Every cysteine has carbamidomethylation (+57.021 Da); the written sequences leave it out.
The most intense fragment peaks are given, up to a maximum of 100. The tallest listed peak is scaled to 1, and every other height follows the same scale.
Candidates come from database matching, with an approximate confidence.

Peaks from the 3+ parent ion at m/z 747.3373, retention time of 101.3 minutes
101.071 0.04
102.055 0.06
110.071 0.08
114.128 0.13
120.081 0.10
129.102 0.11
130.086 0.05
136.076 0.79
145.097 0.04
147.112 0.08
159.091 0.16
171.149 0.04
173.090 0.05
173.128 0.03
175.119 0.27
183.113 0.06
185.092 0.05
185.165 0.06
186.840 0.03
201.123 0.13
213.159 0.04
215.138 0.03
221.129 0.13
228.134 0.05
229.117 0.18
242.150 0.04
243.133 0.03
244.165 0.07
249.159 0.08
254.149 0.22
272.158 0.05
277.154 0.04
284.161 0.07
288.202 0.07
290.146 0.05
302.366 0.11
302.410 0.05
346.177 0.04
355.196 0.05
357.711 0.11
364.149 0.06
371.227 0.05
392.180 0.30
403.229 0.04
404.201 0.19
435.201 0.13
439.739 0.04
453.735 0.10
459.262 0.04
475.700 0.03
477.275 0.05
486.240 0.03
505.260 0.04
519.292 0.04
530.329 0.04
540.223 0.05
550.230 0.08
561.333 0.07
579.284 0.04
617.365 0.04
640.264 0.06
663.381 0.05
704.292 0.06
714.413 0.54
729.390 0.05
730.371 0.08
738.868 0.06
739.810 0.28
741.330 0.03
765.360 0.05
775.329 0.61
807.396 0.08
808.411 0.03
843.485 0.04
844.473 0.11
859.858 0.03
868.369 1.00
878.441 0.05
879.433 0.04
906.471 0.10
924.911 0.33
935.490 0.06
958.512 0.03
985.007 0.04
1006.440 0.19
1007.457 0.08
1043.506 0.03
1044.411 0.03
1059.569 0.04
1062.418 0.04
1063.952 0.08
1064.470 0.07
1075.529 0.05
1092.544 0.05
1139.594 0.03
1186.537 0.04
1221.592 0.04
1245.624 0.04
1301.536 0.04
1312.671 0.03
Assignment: LDYLWAAQAEEERDDMER
Probability correct: 99%
Modifications: none
Calculated mass: 2238.9852 Da
Bonds covered: 13 of 17
Order taken from the database: A9-E10, E12-D14, M16-E17
Matched peaks: 868.37: y14(2+), 136.08: Imm-Y, 775.33: y13(2+), 924.91: y15(2+), 392.18: b3, 739.81: y12(2+), 175.12: y1, 1006.44: y16(2+), 229.12: b2, 159.09: Imm-W, 435.20: y3, 201.12: a2, 249.16: internal YL-CO, 550.23: y4, 1063.95: y17(2+), 1064.47: y17(2+)+i, 640.26: y10(2+), 102.06: Imm-E, 704.29: y11(2+), 477.28: a4, 540.22: y8(2+), 101.07: Imm-Q, 505.26: b4, 277.15: internal YL, 1062.42: y8-NH3, 475.70: y7(2+), 859.86: y14-NH3(2+), 741.33: parent-H2O(3+)
Probably co-isolated: ATVVLNIKDENDNVPSIEIR [z=3] - 173.09: b2, 272.16: b3, 288.20: y2, 371.23: b4, 530.33: y4, 617.37: y5, 714.41: y6, 1312.67: b12

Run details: The study's record names Mus musculus and Rattus norvegicus. Sample conditions: material: brain membrane fraction; treatment: none (input membranes); method: Q Exactive HF-X, HCD top25. Protease used: trypsin. Frag. method: HCD.